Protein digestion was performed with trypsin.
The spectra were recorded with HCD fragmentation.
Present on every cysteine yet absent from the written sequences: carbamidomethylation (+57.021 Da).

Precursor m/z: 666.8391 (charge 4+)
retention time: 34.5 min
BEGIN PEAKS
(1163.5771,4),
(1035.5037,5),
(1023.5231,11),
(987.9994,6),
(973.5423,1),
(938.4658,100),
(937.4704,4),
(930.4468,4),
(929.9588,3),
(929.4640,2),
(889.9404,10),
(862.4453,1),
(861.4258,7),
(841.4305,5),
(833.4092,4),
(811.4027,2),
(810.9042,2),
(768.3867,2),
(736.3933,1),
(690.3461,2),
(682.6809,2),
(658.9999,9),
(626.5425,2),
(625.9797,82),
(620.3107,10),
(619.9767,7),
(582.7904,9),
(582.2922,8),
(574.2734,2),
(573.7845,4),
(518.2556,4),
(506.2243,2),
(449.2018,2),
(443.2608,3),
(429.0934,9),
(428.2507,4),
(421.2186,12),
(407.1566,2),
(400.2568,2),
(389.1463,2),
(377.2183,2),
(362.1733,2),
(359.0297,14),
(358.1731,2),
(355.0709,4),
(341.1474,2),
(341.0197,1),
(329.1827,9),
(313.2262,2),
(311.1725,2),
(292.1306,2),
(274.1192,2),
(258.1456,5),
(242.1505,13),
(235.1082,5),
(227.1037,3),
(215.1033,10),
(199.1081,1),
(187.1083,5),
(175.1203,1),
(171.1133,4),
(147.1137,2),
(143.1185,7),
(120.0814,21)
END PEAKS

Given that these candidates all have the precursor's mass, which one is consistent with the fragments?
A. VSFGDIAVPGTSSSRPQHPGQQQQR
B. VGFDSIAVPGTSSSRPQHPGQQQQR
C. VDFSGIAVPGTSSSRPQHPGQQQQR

(C)

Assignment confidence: 0.99
Fragment annotation: y1 +R at 175.1203; y7 at 841.4305; y7(2+) at 421.2186; y14(2+) at 810.9042; y15(2+) +T at 861.4258; y16(2+) +G at 889.9404; y17(2+) +P at 938.4658; y17(3+) at 625.9797; y18(2+) +V at 987.9994; y18(3+) at 658.9999; y19(2+) +A at 1023.5231; y19(3+) at 682.6809; y22(3+) +SGI at 768.3867; b2 +VD at 215.1033; b3 +F at 362.1733; b4 +S at 449.2018; b5 +G at 506.2243; b7 +IA at 690.3461; y17-H2O(2+) at 929.4640; y17-NH3(2+) at 929.9588; a2 at 187.1083; int(GI-CO) at 143.1185; int(GI) at 171.1133; int(FS) at 235.1082; int(GIA) at 242.1505; int(SGI) at 258.1456; int(FSG-H2O) at 274.1192; int(FSG) at 292.1306; int(SGIA) at 329.1827; int(DFSG) at 407.1566; imm F at 120.0814; y14(2+) iso1 at 811.4027